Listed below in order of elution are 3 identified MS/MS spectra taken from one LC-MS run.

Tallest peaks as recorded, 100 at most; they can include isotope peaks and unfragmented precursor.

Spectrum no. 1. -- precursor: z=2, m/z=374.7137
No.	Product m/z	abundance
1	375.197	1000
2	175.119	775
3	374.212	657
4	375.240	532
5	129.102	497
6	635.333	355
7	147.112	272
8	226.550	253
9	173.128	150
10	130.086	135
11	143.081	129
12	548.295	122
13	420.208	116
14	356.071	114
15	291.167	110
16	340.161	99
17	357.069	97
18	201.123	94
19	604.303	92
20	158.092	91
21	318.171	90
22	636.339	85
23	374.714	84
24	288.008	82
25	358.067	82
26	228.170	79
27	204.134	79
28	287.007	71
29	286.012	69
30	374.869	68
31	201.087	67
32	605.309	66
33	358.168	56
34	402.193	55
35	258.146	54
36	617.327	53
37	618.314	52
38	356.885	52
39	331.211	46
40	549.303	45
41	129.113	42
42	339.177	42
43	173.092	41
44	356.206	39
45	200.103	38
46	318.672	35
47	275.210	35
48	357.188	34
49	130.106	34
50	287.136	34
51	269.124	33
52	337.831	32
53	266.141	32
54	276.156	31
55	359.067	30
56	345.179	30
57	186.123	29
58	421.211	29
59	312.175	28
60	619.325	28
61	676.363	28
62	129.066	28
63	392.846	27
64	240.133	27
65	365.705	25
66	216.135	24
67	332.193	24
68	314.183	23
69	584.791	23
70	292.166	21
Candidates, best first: {"LSKESGK": "95%"}
Modified residues: none
Explained intensity: 31%
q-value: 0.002
From protein: NADP-dependent oxidoreductase domain-containing protein (FOMPIDRAFT_1024563, S8DZX5)
Precursor neutral mass: 747.413 Da
Peaks accounted for: 129.102 (y1-H2O); 635.333 (y6); 147.112 (y1); 173.128 (a2); 130.086 (y1-NH3); 420.208 (y4); 291.167 (y3); 201.123 (b2); 318.171 (y6++); 636.339 (y6 M+1); 374.714 (parent++); 204.134 (y2); 402.193 (y4-H2O); 617.327 (y6-H2O); 618.314 (y6-NH3); 318.672 (y6++ M+1); 130.106 (y1-H2O M+1); 266.141 (y5-NH3++); 345.179 (internal SKE); 186.123 (y2-H2O); 421.211 (y4 M+1); 365.705 (parent-H2O++)

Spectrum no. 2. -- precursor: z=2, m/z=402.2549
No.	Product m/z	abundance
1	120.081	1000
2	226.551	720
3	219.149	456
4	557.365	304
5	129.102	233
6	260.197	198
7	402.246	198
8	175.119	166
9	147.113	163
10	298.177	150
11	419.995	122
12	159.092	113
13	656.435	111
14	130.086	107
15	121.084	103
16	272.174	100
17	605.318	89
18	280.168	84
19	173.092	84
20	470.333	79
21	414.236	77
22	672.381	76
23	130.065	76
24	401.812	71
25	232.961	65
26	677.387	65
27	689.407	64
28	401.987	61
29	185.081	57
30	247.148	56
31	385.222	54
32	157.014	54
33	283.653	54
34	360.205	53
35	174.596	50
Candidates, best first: {"FVSPILK": "95%"}
Modified residues: none
Explained intensity: 54%
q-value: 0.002
From protein: Oligosaccharyl transferase subunit OST3/OST6 family (FOMPIDRAFT_1154953, S8EPV9)
Precursor neutral mass: 802.495 Da
Peaks accounted for: 120.081 (Imm-F); 219.149 (a2); 557.365 (y5); 129.102 (y1-H2O); 260.197 (y2); 147.113 (y1); 298.177 (internal SPI); 656.435 (y6); 130.086 (y1-NH3); 121.084 (Imm-F M+1); 280.168 (internal SPI-H2O); 470.333 (y4)

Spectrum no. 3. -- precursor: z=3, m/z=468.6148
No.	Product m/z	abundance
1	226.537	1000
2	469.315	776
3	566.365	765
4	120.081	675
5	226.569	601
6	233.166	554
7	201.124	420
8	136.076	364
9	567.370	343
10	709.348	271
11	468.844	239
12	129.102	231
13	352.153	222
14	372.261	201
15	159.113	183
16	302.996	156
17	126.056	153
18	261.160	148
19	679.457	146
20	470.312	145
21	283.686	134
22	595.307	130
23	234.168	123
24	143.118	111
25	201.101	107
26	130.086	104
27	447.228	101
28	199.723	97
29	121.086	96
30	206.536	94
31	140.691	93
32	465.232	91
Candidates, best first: {"FITSYLLPPPKK": "90%"}
Modified residues: none
Explained intensity: 46%
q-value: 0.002
Precursor neutral mass: 1402.823 Da
Peaks accounted for: 566.365 (y5); 120.081 (Imm-F); 233.166 (a2); 136.076 (Imm-Y); 567.370 (y5 M+1); 129.102 (y1-H2O); 352.153 (internal TSY); 372.261 (y3); 261.160 (b2); 679.457 (y6); 283.686 (y5++); 234.168 (a2 M+1); 130.086 (y1-NH3); 465.232 (internal ITSY)

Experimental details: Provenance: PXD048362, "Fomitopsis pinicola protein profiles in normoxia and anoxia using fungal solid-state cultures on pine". Origin (species): Fomitopsis pinicola. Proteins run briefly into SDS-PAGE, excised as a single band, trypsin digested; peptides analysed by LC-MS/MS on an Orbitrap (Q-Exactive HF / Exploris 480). Protease used: trypsin. Spectra from Orbitrap Exploris 480.